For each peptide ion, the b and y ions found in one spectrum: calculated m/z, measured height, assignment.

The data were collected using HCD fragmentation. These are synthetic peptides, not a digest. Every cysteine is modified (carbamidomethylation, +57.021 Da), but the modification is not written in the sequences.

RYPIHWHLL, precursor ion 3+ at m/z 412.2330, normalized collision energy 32
[320.172 100] "b2"
[667.367 68] "b5"
[530.309 56] "b4"
[853.447 52] "b6"
[495.756 35] "b7(2+)"
[334.187 30] "b5(2+)"
[427.227 21] "b6(2+)"
[382.245 15] "y3"
[132.102 14] "y1"
[417.224 12] "b3"
[245.186 9] "y2"
[568.324 6] "y4"
[353.195 5] "y5(2+)"
[705.383 5] "y5"
[552.299 3] "b8(2+)"
[209.116 2] "b3(2+)"
[409.737 2] "y6(2+)"

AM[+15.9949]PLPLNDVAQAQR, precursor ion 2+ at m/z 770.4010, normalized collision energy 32
[1111.585 100] "y10"
[556.296 54] "y10(2+)"
[219.080 46] "b2"
[1321.722 34] "y12"
[901.449 17] "y8"
[672.379 16] "y6"
[429.217 14] "b4"
[573.310 12] "y5"
[316.133 9] "b3"
[661.365 7] "y12(2+)"
[787.406 7] "y7"
[1014.533 6] "y9"
[175.119 5] "y1"
[374.215 5] "y3"
[502.273 4] "y4"
[612.838 4] "y11(2+)"
[303.178 3] "y2"
[1224.670 3] "y11"

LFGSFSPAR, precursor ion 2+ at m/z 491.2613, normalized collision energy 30
[721.363 100] "y7"
[868.431 21] "y8"
[261.160 14] "b2"
[577.309 13] "y5"
[430.241 11] "y4"
[664.341 11] "y6"
[343.209 5] "y3"
[175.119 4] "y1"
[318.181 3] "b3"
[434.719 2] "y8(2+)"

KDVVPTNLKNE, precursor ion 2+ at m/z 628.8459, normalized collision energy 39
[244.129 100] "b2"
[343.198 100] "b3"
[390.198 57] "y3"
[442.266 57] "b4"
[815.426 43] "y7"
[262.103 36] "y2"
[148.060 12] "y1"
[503.282 12] "y4"
[408.217 10] "y7(2+)"
[754.409 10] "b7"
[617.325 7] "y5"
[718.373 7] "y6"
[867.493 7] "b8"
[640.366 5] "b6"
[914.494 5] "y8"

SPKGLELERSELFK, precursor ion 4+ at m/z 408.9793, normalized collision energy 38
[147.113 100] "y1"
[294.181 61] "y2"
[370.208 42] "b4"
[483.293 39] "b5"
[157.097 30] "b3(2+)"
[454.745 25] "y7(2+)"
[511.287 24] "y8(2+)"
[612.335 16] "b6"
[185.092 15] "b2"
[407.265 12] "y3"
[313.187 10] "b3"
[390.224 10] "y6(2+)"
[660.862 9] "y11(2+)"
[908.484 6] "y7"
[575.809 5] "y9(2+)"
[1021.568 5] "y8"
[623.340 4] "y5"
[724.909 4] "y12(2+)"
[779.441 4] "y6"
[1150.610 4] "y9"
[632.351 3] "y10(2+)"
[725.419 3] "b7"
[1320.716 3] "y11"
[505.785 2] "b9(2+)"
[536.308 2] "y4"
[613.822 2] "b11(2+)"
[549.301 1] "b10(2+)"

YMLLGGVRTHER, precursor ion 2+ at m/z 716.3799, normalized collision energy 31
[295.111 100] "b2"
[175.119 99] "y1"
[408.195 44] "b3"
[1257.641 44] "b11"
[542.268 17] "y4"
[569.328 16] "y10(2+)"
[441.220 12] "y3"
[512.786 12] "y9(2+)"
[634.848 12] "y11(2+)"
[698.369 12] "y5"
[1128.598 12] "b10"
[456.244 11] "y8(2+)"
[304.162 9] "y2"
[911.481 7] "y8"
[1024.565 7] "y9"
[427.733 6] "y7(2+)"
[629.324 6] "b11(2+)"
[890.492 6] "b8"
[1137.649 5] "y10"
[521.279 4] "b4"

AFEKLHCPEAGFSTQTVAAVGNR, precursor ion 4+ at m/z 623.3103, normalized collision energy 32
[587.326 100] "y6"
[516.289 50] "y5"
[445.252 30] "y4"
[346.183 28] "y3"
[686.394 21] "y7"
[787.442 16] "y8"
[620.793 14] "b11(2+)"
[737.843 12] "b13(2+)"
[726.393 11] "b6"
[886.424 10] "b7"
[219.113 9] "b2"
[175.119 8] "y1"
[852.396 8] "b15(2+)"
[589.334 6] "b5"
[602.282 6] "b16(3+)"
[443.716 5] "b7(2+)"
[902.920 5] "b16(2+)"
[556.763 4] "b9(2+)"
[592.282 4] "b10(2+)"
[1183.556 3] "b10"
[348.155 2] "b3"
[476.250 2] "b4"
[508.778 2] "y10(2+)"
[754.379 2] "y15(2+)"
[1112.519 2] "b9"
[1240.578 2] "b11"

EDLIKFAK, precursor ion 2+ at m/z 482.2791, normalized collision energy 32
[493.313 100] "y4"
[365.218 72] "y3"
[606.397 64] "y5"
[245.077 50] "b2"
[147.113 42] "y1"
[218.150 31] "y2"
[719.481 31] "y6"
[358.161 24] "b3"
[360.244 24] "y6(2+)"
[417.758 16] "y7(2+)"
[834.508 12] "y7"
[817.445 7] "b7"
[303.702 6] "y5(2+)"
[471.245 4] "b4"
[746.408 4] "b6"
[599.340 2] "b5"

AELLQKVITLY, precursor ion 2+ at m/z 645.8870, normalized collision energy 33
[182.081 100] "y1"
[201.087 73] "b2"
[314.171 58] "b3"
[782.477 42] "b7"
[295.165 40] "y2"
[996.609 30] "b9"
[895.561 29] "b8"
[427.255 16] "b4"
[864.519 16] "y7"
[555.314 12] "b5"
[736.460 12] "y6"
[977.603 11] "y8"
[391.742 5] "b7(2+)"
[498.808 5] "b9(2+)"
[1109.693 5] "b10"

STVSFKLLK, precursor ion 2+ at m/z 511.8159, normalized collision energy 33
[735.476 100] "y6"
[834.545 51] "y7"
[189.087 41] "b2"
[147.113 30] "y1"
[417.776 22] "y7(2+)"
[648.444 22] "y5"
[373.281 16] "y3"
[468.300 14] "y8(2+)"
[501.376 14] "y4"
[260.197 12] "y2"
[763.435 11] "b7"
[368.242 8] "y6(2+)"
[375.187 5] "b4"
[288.155 4] "b3"
[876.519 4] "b8"
[324.726 2] "y5(2+)"
[522.256 2] "b5"
[650.351 2] "b6"
[935.592 2] "y8"

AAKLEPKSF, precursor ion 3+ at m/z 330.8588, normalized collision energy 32
[478.266 100] "y4"
[166.086 44] "y1"
[381.213 41] "y3"
[253.118 24] "y2"
[384.261 22] "b4"
[143.081 14] "b2"
[271.176 8] "b3"
[720.393 8] "y6"
[424.747 6] "y7(2+)"
[239.637 5] "y4(2+)"
[513.303 5] "b5"
[607.309 5] "y5"

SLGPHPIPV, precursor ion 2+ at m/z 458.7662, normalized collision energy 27
[215.139 100] "y2"
[702.393 94] "b7"
[716.409 36] "y7"
[201.123 14] "b2"
[400.227 10] "b8(2+)"
[492.257 8] "b5"
[589.309 8] "b6"
[562.335 6] "y5"
[351.700 4] "b7(2+)"
[659.388 3] "y6"
[258.145 2] "b3"
[425.276 2] "y4"

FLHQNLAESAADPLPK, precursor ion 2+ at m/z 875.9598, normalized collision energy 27
[454.302 100] "y4"
[745.884 97] "y14(2+)"
[244.166 95] "y2"
[1297.617 74] "b12"
[1225.642 34] "y12"
[398.219 32] "b3"
[998.515 31] "y10"
[753.404 28] "b6"
[1353.701 26] "y13"
[1507.754 22] "b14"
[927.478 20] "y9"
[1111.599 19] "y11"
[640.320 16] "b5"
[824.441 15] "b7"
[526.277 14] "b4"
[798.436 14] "y8"
[953.484 14] "b8"
[1182.590 12] "b11"
[147.113 9] "y1"
[1040.516 4] "b9"
[569.329 3] "y5"
[697.839 3] "b13(2+)"
[711.404 3] "y7"

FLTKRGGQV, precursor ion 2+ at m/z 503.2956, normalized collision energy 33
[745.432 100] "y7"
[429.761 22] "y8(2+)"
[261.160 17] "b2"
[373.219 17] "y7(2+)"
[644.384 17] "y6"
[858.516 12] "y8"
[516.289 7] "y5"
[444.756 6] "b8(2+)"
[760.446 3] "b7"
[888.505 3] "b8"
[118.086 2] "y1"
[362.207 2] "b3"
[380.727 2] "b7(2+)"